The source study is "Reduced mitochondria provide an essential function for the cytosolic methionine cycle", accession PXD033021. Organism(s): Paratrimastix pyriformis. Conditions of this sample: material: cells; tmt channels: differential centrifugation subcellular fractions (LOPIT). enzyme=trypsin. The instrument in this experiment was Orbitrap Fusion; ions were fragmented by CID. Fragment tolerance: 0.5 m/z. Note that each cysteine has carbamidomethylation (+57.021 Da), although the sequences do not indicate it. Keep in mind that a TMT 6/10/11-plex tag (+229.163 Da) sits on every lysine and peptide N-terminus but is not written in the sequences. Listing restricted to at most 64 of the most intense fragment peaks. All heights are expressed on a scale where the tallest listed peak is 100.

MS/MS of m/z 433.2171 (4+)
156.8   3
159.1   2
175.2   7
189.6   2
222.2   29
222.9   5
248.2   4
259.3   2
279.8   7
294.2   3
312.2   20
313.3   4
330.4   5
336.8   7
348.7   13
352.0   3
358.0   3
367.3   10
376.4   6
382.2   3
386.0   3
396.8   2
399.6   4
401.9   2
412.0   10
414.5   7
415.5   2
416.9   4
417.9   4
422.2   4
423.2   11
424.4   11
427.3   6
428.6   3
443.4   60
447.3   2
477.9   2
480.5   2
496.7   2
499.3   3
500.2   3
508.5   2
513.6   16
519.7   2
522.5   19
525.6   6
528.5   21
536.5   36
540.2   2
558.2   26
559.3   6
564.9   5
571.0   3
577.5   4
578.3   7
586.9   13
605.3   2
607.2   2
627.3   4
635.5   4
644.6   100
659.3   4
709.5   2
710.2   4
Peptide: MRPGVDWTDMHR - 99%
Mods: only the fixed ones
Calculated mass: 1728.8391 Da
Intensity explained: 55%
Protein: Xaa-Pro dipeptidase (PAPYR_15, A0ABQ8V168)
Termini: one end was not made by the enzyme
Assignments: 644.6 b9++; 443.4 b6++ or y3; 536.5 b7++; 222.2 y3++; 558.2 y4; 312.2 y2; 586.9 b8++; 423.2 y6++; 175.2 y1; 559.3 y4 isotope; 659.3 y5; 159.1 imm. W